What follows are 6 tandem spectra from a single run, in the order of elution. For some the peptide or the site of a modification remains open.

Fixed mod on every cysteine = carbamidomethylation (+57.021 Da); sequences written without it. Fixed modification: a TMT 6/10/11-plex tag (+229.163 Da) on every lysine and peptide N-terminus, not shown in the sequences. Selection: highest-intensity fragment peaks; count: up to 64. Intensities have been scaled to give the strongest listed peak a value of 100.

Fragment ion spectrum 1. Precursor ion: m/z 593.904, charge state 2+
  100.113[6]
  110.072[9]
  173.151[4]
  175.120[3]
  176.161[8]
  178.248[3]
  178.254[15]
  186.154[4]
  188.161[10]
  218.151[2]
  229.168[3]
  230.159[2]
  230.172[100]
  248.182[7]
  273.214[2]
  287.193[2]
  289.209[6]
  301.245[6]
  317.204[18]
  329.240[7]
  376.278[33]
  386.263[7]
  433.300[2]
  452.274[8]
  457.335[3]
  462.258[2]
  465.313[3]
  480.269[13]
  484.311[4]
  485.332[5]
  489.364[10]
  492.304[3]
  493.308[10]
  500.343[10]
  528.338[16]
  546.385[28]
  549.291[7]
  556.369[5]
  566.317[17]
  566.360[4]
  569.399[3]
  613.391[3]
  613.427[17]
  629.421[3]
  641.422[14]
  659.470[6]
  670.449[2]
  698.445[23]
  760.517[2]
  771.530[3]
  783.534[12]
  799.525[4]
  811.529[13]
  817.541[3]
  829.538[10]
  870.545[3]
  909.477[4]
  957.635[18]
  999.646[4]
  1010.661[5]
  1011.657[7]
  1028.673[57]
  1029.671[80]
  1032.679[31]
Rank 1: GIQLGLK
Confidence: 55%
Fragment matches:
  100.113[6] = none
  110.072[9] = none
  173.151[4] = none
  175.120[3] = none
  176.161[8] = none
  178.248[3] = none
  178.254[15] = none
  186.154[4] = none
  188.161[10] = none
  218.151[2] = none
  229.168[3] = none
  230.159[2] = none
  230.172[100] = intact tag
  248.182[7] = none
  273.214[2] = none
  287.193[2] = b1
  289.209[6] = none
  301.245[6] = none
  317.204[18] = none
  329.240[7] = none
  376.278[33] = y1
  386.263[7] = none
  433.300[2] = none
  452.274[8] = none
  457.335[3] = none
  462.258[2] = none
  465.313[3] = none
  480.269[13] = none
  484.311[4] = none
  485.332[5] = none
  489.364[10] = y2
  492.304[3] = none
  493.308[10] = none
  500.343[10] = a3
  528.338[16] = b3
  546.385[28] = y3
  549.291[7] = none
  556.369[5] = none
  566.317[17] = none
  566.360[4] = none
  569.399[3] = none
  613.391[3] = none
  613.427[17] = a4
  629.421[3] = none
  641.422[14] = b4
  659.470[6] = y4
  670.449[2] = a5
  698.445[23] = b5
  760.517[2] = none
  771.530[3] = none
  783.534[12] = a6
  799.525[4] = none
  811.529[13] = b6
  817.541[3] = none
  829.538[10] = none
  870.545[3] = none
  909.477[4] = none
  957.635[18] = none
  999.646[4] = none
  1010.661[5] = none
  1011.657[7] = none
  1028.673[57] = none
  1029.671[80] = none
  1032.679[31] = none

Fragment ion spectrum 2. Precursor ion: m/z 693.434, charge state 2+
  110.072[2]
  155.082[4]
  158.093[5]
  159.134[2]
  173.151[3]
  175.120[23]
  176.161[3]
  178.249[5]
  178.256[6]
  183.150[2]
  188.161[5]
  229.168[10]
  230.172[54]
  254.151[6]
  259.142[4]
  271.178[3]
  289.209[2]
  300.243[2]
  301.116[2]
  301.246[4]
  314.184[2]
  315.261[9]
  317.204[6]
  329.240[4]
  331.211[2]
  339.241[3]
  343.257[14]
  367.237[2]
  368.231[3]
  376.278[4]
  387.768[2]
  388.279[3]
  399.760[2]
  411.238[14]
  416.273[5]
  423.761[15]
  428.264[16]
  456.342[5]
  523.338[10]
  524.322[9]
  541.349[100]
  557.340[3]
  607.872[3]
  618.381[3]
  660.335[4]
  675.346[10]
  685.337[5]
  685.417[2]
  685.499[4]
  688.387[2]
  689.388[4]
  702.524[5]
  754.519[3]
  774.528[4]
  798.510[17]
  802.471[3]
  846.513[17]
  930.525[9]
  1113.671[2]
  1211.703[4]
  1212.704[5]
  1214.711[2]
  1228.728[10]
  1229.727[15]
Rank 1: ILPSQNQK
Confidence: 30%
Fragment matches:
  110.072[2] = none
  155.082[4] = none
  158.093[5] = none
  159.134[2] = none
  173.151[3] = none
  175.120[23] = none
  176.161[3] = none
  178.249[5] = none
  178.256[6] = none
  183.150[2] = none
  188.161[5] = none
  229.168[10] = none
  230.172[54] = intact tag
  254.151[6] = none
  259.142[4] = none
  271.178[3] = none
  289.209[2] = none
  300.243[2] = none
  301.116[2] = none
  301.246[4] = none
  314.184[2] = none
  315.261[9] = a1
  317.204[6] = none
  329.240[4] = none
  331.211[2] = none
  339.241[3] = none
  343.257[14] = b1
  367.237[2] = none
  368.231[3] = none
  376.278[4] = y1
  387.768[2] = none
  388.279[3] = none
  399.760[2] = none
  411.238[14] = none
  416.273[5] = none
  423.761[15] = none
  428.264[16] = none
  456.342[5] = b2
  523.338[10] = none
  524.322[9] = none
  541.349[100] = none
  557.340[3] = none
  607.872[3] = none
  618.381[3] = y3
  660.335[4] = none
  675.346[10] = none
  685.337[5] = none
  685.417[2] = none
  685.499[4] = none
  688.387[2] = none
  689.388[4] = none
  702.524[5] = none
  754.519[3] = none
  774.528[4] = none
  798.510[17] = none
  802.471[3] = none
  846.513[17] = none
  930.525[9] = y6
  1113.671[2] = none
  1211.703[4] = none
  1212.704[5] = none
  1214.711[2] = none
  1228.728[10] = none
  1229.727[15] = none

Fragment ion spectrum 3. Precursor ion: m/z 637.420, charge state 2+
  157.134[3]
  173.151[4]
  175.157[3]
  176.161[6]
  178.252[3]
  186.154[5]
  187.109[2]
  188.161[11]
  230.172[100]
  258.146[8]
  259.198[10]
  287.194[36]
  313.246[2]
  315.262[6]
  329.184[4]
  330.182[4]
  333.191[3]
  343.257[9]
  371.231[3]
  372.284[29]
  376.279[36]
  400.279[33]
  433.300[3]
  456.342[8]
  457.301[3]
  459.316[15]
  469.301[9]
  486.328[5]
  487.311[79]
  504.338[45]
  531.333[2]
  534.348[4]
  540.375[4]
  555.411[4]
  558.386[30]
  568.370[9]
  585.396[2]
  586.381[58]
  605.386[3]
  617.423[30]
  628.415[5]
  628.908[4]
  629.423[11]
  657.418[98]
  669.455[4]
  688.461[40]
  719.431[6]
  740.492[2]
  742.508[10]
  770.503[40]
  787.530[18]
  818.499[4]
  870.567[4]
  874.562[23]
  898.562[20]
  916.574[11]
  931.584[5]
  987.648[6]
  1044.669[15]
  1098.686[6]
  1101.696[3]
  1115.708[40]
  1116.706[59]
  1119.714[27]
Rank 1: GLSVAIQK
Confidence: 98%
Modifications: only the fixed ones
From protein: CTP synthase (pyrG, Q24MK9)
Fragment matches:
  157.134[3] = none
  173.151[4] = none
  175.157[3] = none
  176.161[6] = none
  178.252[3] = none
  186.154[5] = none
  187.109[2] = int SV
  188.161[11] = none
  230.172[100] = intact tag
  258.146[8] = int SVA
  259.198[10] = a1
  287.194[36] = b1
  313.246[2] = none
  315.262[6] = none
  329.184[4] = none
  330.182[4] = none
  333.191[3] = none
  343.257[9] = none
  371.231[3] = int LSVA
  372.284[29] = a2
  376.279[36] = y1
  400.279[33] = b2
  433.300[3] = none
  456.342[8] = none
  457.301[3] = none
  459.316[15] = a3
  469.301[9] = b3-H2O
  486.328[5] = y2-H2O
  487.311[79] = b3
  504.338[45] = y2
  531.333[2] = none
  534.348[4] = none
  540.375[4] = none
  555.411[4] = none
  558.386[30] = a4
  568.370[9] = b4-H2O
  585.396[2] = none
  586.381[58] = b4
  605.386[3] = none
  617.423[30] = y3
  628.415[5] = precursor-H2O^2
  628.908[4] = precursor-NH3^2
  629.423[11] = a5
  657.418[98] = b5
  669.455[4] = none
  688.461[40] = y4
  719.431[6] = none
  740.492[2] = none
  742.508[10] = a6
  770.503[40] = b6
  787.530[18] = y5
  818.499[4] = none
  870.567[4] = a7
  874.562[23] = y6
  898.562[20] = b7
  916.574[11] = none
  931.584[5] = none
  987.648[6] = y7
  1044.669[15] = none
  1098.686[6] = none
  1101.696[3] = none
  1115.708[40] = none
  1116.706[59] = none
  1119.714[27] = none

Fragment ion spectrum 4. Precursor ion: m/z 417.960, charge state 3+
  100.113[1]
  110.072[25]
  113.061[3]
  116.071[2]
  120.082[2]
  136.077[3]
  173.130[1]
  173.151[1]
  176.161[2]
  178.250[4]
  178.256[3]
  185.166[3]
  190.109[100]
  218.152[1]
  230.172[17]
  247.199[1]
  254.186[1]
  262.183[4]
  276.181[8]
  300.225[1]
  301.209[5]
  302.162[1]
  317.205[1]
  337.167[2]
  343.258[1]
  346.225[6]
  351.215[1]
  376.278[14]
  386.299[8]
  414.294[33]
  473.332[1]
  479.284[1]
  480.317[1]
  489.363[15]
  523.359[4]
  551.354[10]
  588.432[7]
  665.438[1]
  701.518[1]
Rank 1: none found

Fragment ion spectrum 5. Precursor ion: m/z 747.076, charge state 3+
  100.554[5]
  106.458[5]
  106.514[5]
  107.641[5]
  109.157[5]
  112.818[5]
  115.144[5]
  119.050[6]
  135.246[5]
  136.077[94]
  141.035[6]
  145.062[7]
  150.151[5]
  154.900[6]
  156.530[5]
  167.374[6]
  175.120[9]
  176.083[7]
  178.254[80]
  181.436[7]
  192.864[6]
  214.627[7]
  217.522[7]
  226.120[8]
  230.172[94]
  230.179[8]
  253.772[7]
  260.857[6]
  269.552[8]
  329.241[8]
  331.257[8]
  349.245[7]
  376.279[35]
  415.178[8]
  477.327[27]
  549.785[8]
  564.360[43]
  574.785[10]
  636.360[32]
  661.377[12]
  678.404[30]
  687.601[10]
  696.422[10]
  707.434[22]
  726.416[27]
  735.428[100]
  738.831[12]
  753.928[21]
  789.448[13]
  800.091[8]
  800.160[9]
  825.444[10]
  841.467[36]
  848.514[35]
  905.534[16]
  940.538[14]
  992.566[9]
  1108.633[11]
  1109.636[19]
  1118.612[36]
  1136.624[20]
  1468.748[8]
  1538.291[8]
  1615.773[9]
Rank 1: VYSGVLGSGSYVYNSTK
Confidence: 99%
Modifications: only the fixed ones
From protein: Elongation factor G (fusA, B8G1W3)
Fragment matches:
  100.554[5] = none
  106.458[5] = none
  106.514[5] = none
  107.641[5] = none
  109.157[5] = none
  112.818[5] = none
  115.144[5] = none
  119.050[6] = none
  135.246[5] = none
  136.077[94] = Y immonium
  141.035[6] = none
  145.062[7] = int SG
  150.151[5] = none
  154.900[6] = none
  156.530[5] = none
  167.374[6] = none
  175.120[9] = none
  176.083[7] = none
  178.254[80] = none
  181.436[7] = none
  192.864[6] = none
  214.627[7] = none
  217.522[7] = none
  226.120[8] = none
  230.172[94] = intact tag
  230.179[8] = none
  253.772[7] = none
  260.857[6] = none
  269.552[8] = none
  329.241[8] = b1
  331.257[8] = none
  349.245[7] = none
  376.279[35] = y1
  415.178[8] = none
  477.327[27] = y2
  549.785[8] = none
  564.360[43] = y3
  574.785[10] = none
  636.360[32] = b4
  661.377[12] = y4-NH3
  678.404[30] = y4
  687.601[10] = none
  696.422[10] = none
  707.434[22] = a5
  726.416[27] = none
  735.428[100] = b5
  738.831[12] = none
  753.928[21] = none
  789.448[13] = none
  800.091[8] = none
  800.160[9] = none
  825.444[10] = none
  841.467[36] = y5
  848.514[35] = b6
  905.534[16] = b7
  940.538[14] = y6
  992.566[9] = b8
  1108.633[11] = a10
  1109.636[19] = none
  1118.612[36] = b10-H2O
  1136.624[20] = b10
  1468.748[8] = none
  1538.291[8] = none
  1615.773[9] = none

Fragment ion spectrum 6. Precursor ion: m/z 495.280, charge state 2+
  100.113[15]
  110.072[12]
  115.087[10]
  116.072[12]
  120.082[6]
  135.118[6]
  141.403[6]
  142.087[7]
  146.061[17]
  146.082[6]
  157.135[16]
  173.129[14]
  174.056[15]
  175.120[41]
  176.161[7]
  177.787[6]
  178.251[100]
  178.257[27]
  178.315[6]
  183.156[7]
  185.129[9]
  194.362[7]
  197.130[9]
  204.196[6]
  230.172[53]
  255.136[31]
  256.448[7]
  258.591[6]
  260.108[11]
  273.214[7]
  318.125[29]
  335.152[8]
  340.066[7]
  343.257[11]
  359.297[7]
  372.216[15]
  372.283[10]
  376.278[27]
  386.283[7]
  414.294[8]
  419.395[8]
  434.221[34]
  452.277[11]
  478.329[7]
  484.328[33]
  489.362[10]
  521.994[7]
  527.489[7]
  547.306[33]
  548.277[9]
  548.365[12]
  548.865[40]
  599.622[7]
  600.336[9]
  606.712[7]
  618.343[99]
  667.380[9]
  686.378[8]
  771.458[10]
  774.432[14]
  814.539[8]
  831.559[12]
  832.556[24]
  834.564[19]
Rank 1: no reliable match

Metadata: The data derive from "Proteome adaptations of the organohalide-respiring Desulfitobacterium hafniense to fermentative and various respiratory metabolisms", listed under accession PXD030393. Material from Desulfitobacterium hafniense DCB-2 was analysed. Desulfitobacterium hafniense strain DCB-2 was grown in six conditions (pyruvate fermentation and five respiratory combinations of electron donors: pyruvate, lactate, H2; and acceptors: fumarate, the organohalide 3-chloro-4-hydroxyphenylacetate) to identify proteins linked to each energy metabolism. Triplicate cultures (18 samples) were split over two TMT10plex sets with a pooled bridge channel, each set fractionated into 12 OFF-Gel fractions. The sample: strain: DCB-2; material: cells; extract: OFF-Gel peptide fraction; fraction: 12. Digestion was done with trypsin. Setup: Orbitrap Fusion Lumos, HCD.